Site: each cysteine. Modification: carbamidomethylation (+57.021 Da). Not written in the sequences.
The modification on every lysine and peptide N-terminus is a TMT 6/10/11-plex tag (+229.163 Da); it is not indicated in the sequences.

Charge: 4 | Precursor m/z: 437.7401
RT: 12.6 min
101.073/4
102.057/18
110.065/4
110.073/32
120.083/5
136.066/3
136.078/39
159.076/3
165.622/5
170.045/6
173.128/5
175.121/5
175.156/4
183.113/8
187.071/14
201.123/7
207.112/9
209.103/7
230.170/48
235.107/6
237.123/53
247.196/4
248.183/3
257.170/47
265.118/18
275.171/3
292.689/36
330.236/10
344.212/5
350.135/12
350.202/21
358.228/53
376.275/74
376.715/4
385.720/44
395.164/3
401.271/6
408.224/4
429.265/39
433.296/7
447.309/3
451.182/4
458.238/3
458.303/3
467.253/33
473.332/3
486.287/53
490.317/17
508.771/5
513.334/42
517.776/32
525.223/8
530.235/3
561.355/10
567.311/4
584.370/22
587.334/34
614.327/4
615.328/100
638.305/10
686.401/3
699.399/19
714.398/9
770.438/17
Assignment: QAGEVTYADAHK (confidence 0.99)
Modified residues: only the fixed ones
Chemical formula: C71[13C]8H124N18[15N]2O24
Calculated monoisotopic mass: 1746.9306 Da
Backbone bonds with an ion: 11 of 11
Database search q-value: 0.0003
Identified fragments: imm H (110.073), imm Y (136.078), int GE-CO (159.076), int VT-CO (173.128), int VT-H2O (183.113), int GE (187.071), int VT (201.123), int YA-CO (207.112), int AH (209.103), cleaved tag (230.170), int YA (235.107), int TY-CO (237.123), y2++ (257.170), int TY (265.118), y3++ (292.689), a1 (330.236), int YAD (350.135), y4++ (350.202), b1 (358.228), y1 (376.275), y5-H2O++ (376.715), y5++ (385.720), int ADAH (395.164), a2 (401.271), b2 (429.265), int TYAD (451.182), y6++ (467.253), b3 (486.287), y7-H2O++ (508.771), y2 (513.334), y7++ (517.776), y8++ (567.311), y3 (584.370), a4 (587.334), b4 (615.328), a5 (686.401), y4 (699.399), b5 (714.398), y5 (770.438)

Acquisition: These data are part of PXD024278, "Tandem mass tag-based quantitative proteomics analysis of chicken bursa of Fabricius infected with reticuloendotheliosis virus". Origin (species): Gallus gallus. Recorded for this sample: strain: specific-pathogen-free chicken; material: bursa of Fabricius; fraction: 5. The protein sample was treated with trypsin for digestion. Fragmentation was carried out by HCD, with Q Exactive Plus as the instrument.